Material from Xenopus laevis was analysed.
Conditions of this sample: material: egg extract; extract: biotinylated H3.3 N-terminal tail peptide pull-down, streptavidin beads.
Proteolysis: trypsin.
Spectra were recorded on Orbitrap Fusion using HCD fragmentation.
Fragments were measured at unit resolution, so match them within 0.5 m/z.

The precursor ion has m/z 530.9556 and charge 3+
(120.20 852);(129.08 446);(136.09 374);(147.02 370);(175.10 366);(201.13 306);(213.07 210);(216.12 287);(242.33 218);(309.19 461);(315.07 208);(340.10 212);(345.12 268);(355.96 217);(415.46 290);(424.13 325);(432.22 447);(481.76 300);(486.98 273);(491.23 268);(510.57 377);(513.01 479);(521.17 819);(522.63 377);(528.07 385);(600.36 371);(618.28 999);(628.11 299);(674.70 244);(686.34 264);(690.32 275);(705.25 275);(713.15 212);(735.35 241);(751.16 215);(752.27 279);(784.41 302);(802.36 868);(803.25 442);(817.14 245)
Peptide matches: {"ISISGIAFPSPPNYK": 0.99}
Mods: none; Chemical formula: C75H115N17O21; Monoisotopic mass: 1589.8453 Da; Intensity explained: 44%; Bond coverage: 8 of 14; From protein: transketolase (tktl2.L, Q9I8J7); Neutral mass: 1589.845 Da
Annotated peaks: 120.20: Imm-F, 129.08: y1-18, 136.09: Imm-Y, 147.02: y1, 201.13: b2, 424.13: y3, 510.57: y9(2+), 521.17: y4, 618.28: y5, 705.25: y6, 802.36: y7, 803.25: y7 M+1